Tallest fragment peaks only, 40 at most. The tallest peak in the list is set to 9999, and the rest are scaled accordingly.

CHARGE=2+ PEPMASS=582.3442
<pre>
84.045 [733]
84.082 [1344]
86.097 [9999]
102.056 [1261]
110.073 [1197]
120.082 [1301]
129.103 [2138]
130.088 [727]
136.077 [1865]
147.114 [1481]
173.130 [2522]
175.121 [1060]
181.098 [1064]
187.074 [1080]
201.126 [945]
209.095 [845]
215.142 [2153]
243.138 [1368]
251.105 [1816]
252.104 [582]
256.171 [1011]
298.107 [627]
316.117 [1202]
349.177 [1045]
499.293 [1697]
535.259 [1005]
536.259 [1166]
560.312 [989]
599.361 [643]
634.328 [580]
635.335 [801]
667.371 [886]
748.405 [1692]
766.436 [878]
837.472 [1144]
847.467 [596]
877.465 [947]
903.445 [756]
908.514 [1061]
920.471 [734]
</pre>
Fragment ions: {"y1 +R": 175.121, "y6": 667.371, "y7 +V": 766.436, "y8 +A": 837.472, "y9 +A": 908.514, "b3 +AAI": 256.171, "immonium L/I": 86.097, "immonium H": 110.073}
Candidate: AAIAAVNALHGR
ID confidence: 0.85
Not ruled out: nothing close
Mods: none
Molecular formula: C50H86N18O14
Calculated monoisotopic mass: 1162.6571 Da
Mass error: +14.4 ppm
Matched intensity: 31%
Protein: RNA-binding protein 39 (RBM39, Q14498)
Protein positions: 483-494
Protein's organism: Homo sapiens

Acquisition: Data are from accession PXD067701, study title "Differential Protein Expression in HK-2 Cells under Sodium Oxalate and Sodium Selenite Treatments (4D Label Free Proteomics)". Organism(s): Homo sapiens. Cleavage enzyme: trypsin. MS2 spectra: HCD, acquired on Q Exactive.